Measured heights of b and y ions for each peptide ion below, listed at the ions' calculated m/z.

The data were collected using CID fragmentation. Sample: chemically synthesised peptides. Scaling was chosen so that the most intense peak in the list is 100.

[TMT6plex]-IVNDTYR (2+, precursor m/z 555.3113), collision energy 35
175.119 10 y1
338.182 4 y2
343.254 11 b1
439.230 98 y3
442.323 8 b2
668.300 5 y5
671.393 100 b4
767.368 16 y6
772.440 17 b5
935.504 15 b6

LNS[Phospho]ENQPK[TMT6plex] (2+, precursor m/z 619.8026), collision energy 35
228.134 2 b2
376.276 14 y1
395.133 1 b3
422.740 1 y5 2+
473.328 100 y2
506.239 3 y6 2+
524.175 5 b4
563.261 6 y7 2+
601.387 10 y3
638.218 6 b5
715.430 12 y4
766.277 22 b6
844.473 4 y5
863.329 1 b7
1011.471 3 y6

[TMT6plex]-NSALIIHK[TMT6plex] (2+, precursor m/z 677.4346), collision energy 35
344.213 17 b1
376.276 100 y1
426.797 4 y5 2+
431.245 20 b2
462.316 1 y6 2+
489.800 28 b7 2+
502.282 35 b3
505.832 5 y7 2+
513.335 95 y2
615.366 76 b4
626.419 93 y3
728.450 89 b5
739.503 43 y4
841.534 85 b6
852.587 30 y5
923.624 19 y6
978.593 43 b7
1010.656 22 y7

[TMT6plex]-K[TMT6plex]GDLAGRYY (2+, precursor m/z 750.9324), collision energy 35
345.145 3 y2
436.784 4 b4 2+
472.302 6 b5 2+
500.813 7 b6 2+
501.246 5 y3
558.267 50 y4
578.864 57 b7 2+
587.428 25 b1
629.304 7 y5
644.450 5 b2
660.395 31 b8 2+
759.477 100 b3
857.415 2 y7
872.561 4 b4
914.437 15 y8
943.598 6 b5
1000.619 5 b6

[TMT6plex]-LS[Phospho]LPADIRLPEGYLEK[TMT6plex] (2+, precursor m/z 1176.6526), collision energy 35
343.254 5 b1
376.276 11 y1
505.318 4 y2
510.253 3 b2
588.323 3 b8 2+
589.337 2 y8 2+
618.402 7 y3
623.337 5 b3
644.865 8 b9 2+
667.388 2 y9 2+
693.391 13 b10 2+
720.389 3 b4
723.930 31 y10 2+
757.913 2 b11 2+
781.466 6 y4
791.427 34 b5
816.962 3 y12 2+
838.487 21 y5
865.488 9 y13 2+
867.955 2 b13 2+
906.453 41 b6
922.030 13 y14 2+
924.497 3 b14 2+
967.530 5 y6
989.018 24 b15 2+
1005.529 5 y15 2+
1019.538 9 b7
1064.583 20 y7
1177.667 13 y8
1288.723 6 b9
1333.768 9 y9
1446.852 100 y10
1514.818 3 b11
1561.879 4 y11
1571.840 1 b12
1729.969 17 y13
1843.053 5 y14
1847.987 2 b14
1977.030 2 b15

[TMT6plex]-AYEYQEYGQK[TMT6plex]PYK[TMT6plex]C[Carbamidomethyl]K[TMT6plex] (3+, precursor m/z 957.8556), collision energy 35
301.207 4 b1
376.276 17 y1
447.286 4 y3 2+
464.271 13 b2
536.306 11 y2
577.344 28 y5 2+
593.313 24 b3
756.377 39 b4
820.002 17 y7 2+
848.513 54 y8 2+
859.943 91 b10 2+
884.435 35 b5
893.564 93 y3
908.470 24 b11 2+
930.044 76 y9 2+
990.001 4 b12 2+
994.566 20 y10 2+
1013.478 37 b6
1056.628 2 y4
1058.595 20 y11 2+
1140.127 52 y12 2+
1153.680 100 y5
1168.630 26 b13 2+
1176.541 20 b7
1204.648 28 y13 2+
1233.562 15 b8
1248.646 20 b14 2+
1286.180 76 y14 2+
1361.621 20 b9
1510.938 4 y6
1696.018 9 y8
1718.879 11 b10